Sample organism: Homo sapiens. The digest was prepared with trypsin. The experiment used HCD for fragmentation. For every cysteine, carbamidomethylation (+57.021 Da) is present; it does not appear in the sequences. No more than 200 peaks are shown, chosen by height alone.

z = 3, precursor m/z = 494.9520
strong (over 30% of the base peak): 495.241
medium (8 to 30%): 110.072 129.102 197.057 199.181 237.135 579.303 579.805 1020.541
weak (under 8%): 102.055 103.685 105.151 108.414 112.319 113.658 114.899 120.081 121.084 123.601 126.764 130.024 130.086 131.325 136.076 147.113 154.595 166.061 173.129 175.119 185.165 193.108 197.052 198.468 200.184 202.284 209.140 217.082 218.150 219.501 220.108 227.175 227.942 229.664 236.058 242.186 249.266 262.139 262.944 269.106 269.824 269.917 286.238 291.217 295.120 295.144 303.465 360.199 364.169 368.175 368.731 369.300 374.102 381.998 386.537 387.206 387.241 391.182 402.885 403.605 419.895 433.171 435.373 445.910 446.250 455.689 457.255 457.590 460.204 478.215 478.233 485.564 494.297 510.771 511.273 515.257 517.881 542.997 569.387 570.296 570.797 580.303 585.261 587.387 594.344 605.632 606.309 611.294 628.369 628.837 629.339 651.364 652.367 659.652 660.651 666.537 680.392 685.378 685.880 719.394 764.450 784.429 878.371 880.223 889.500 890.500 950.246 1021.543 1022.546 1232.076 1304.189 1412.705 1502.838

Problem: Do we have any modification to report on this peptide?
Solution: The answer is no.

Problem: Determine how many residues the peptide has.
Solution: 13 residues.

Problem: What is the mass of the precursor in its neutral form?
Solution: 1481.834 Da, which is the difference m/z − 1.00728 multiplied by 3.

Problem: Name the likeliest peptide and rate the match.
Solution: LLVHMGLLKSEDK
Estimated confidence: almost certain

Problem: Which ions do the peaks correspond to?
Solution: 102.055 is imm. E, 110.072 is imm. H, 129.102 is y1-H2O, 130.086 is y1-NH3, 147.113 is y1, 199.181 is a2, 200.184 is a2 M+1, 209.140 is int(VH-CO), 217.082 is int(SE), 227.175 is b2, 237.135 is int(VH), 242.186 is int(LK), 262.139 is y2, 269.106 is int(HM), 295.144 is y5-NH3(2+), 360.199 is y6(2+), 368.175 is int(VHM), 386.537 is y10(3+), 391.182 is y3, 457.255 is y12(3+), 457.590 is y12(3+) M+1, 460.204 is y4-H2O, 478.215 is y4, 510.771 is y9(2+), 511.273 is y9(2+) M+1, 570.296 is y10-H2O(2+), 570.797 is y10-H2O(2+) M+1, 579.303 is y10(2+), 579.805 is y10(2+) M+1, 580.303 is y10(2+) M+2, 594.344 is b5, 606.309 is y5, 628.837 is y11(2+), 629.339 is y11(2+) M+1, 651.364 is b6, 652.367 is b6 M+1, 685.378 is y12(2+), 685.880 is y12(2+) M+1, 719.394 is y6, 764.450 is b7, 889.500 is y8, 890.500 is y8 M+1, 1020.541 is y9, 1021.543 is y9 M+1, 1022.546 is y9 M+2